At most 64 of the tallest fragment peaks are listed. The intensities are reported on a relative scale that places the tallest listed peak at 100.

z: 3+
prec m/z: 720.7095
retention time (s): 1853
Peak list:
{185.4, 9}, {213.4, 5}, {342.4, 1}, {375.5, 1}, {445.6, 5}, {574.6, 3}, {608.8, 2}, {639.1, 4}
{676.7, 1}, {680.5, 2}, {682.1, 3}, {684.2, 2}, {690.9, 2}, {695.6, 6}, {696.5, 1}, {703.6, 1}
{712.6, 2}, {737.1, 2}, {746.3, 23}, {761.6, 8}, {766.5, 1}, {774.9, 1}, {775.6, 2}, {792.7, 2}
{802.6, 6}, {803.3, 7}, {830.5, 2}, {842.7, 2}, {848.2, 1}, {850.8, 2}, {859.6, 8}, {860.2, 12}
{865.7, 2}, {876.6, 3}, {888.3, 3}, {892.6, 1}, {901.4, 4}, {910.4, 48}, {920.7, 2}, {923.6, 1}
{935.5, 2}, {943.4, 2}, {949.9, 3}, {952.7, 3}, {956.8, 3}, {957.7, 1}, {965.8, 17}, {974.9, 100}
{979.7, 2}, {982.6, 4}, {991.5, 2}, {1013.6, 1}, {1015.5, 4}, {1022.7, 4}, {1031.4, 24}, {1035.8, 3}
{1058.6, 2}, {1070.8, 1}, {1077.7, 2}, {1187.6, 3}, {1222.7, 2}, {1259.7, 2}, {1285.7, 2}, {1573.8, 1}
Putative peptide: VLETNLTIERDDGSLETVR
Reliability: 99%
PTMs: none; Formula: C90H154N26O35; Calculated monoisotopic mass: 2159.1070 Da; Matched intensity: 68%; Cleavages seen: 12 of 18; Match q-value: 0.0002; Observed mass: 2159.107 Da; Residues whose order the peaks leave open: G13-R19
Identified fragments:
974.9 → y17(2+)
910.4 → y16(2+)
1031.4 → y18(2+)
746.3 → y13(2+)
965.8 → y17-H2O(2+) or y17-NH3(2+)
185.4 → a2
859.6 → y15(2+)
761.6 → y7
802.6 → y14(2+)
695.6 → y12(2+)
639.1 → y11(2+)
574.6 → y10(2+)
876.6 → y8
991.5 → y9
1013.6 → b9

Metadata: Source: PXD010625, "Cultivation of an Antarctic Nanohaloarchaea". Experimental condition: run type: fraction series; organism: Candidatus Nanohaloarchaeum antarcticus with Halorubrum lacusprofundi (enrichment co-culture); material: cells (whole cell protein extract); extract: SDS-PAGE gel slice, in-gel trypsin digest; fraction: gel slice 52-95 kDa. enzyme=trypsin. Run on Orbitrap Fusion Lumos. Fragment tolerance: 0.5 m/z.